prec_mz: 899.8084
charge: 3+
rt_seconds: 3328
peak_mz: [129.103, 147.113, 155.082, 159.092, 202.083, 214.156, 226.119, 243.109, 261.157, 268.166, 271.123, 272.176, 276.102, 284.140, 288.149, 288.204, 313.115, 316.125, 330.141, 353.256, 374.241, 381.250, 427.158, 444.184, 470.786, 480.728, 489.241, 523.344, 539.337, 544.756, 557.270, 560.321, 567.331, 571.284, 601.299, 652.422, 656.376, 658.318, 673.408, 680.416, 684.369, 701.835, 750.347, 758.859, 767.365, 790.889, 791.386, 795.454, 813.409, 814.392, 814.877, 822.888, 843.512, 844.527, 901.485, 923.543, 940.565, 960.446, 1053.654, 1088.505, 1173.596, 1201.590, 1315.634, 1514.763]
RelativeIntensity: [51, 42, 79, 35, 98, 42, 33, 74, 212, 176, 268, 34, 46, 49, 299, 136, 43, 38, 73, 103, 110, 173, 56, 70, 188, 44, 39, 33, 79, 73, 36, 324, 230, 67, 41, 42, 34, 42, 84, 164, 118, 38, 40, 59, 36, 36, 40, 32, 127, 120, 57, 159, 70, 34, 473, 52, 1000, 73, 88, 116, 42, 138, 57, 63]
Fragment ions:
129.10  y1-H2O
147.11  y1
155.08  internal PG
159.09  Imm-W
202.08  internal NS
243.11  internal NQ
261.16  y2
268.17  internal IPG
271.12  b2-NH3
276.10  internal M[Oxidation]Q
284.14  internal PW
288.15  b2
316.13  internal NSN
330.14  internal SNQ
374.24  y3
381.25  internal IPGL
444.18  internal NSNQ
470.79  y8++
480.73  b7++
544.76  b8++
560.32  y4
567.33  internal PGLIW
571.28  b4
601.30  b9++
656.38  y5-NH3
658.32  b10++
673.41  y5
680.42  internal PGLIWI
684.37  b5
701.84  b11++
750.35  b12-NH3++
758.86  b12++
813.41  b6
822.89  b13++
843.51  y7
923.54  y8-NH3
940.57  y8
960.45  b7
1053.65  y9
1088.51  b8
1173.60  a9
1201.59  b9
1315.63  b10
First choice: MRPWLEM[Oxidation]QINSNQIPGLIWINK
Confidence: 0.99
Formula: C122H193N33O32S2
Monoisotopic mass: 2696.3931 Da
Cleavages seen: 18 of 21
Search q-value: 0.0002
Protein: Interferon regulatory factor 1 (IRF1, P10914)
Residues: 8-29
Species: Homo sapiens
Measured neutral mass: 2696.403 Da
Residues whose order the peaks leave open: M1-R2, P3-W4, G16-L17

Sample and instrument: Sample organism: Homo sapiens. Sample details: strain: Huh7; material: cells; extract: Flag immunoprecipitate, in-gel trypsin digest. Digestion: trypsin. How were the spectra acquired? On Q Exactive HF-X, using HCD.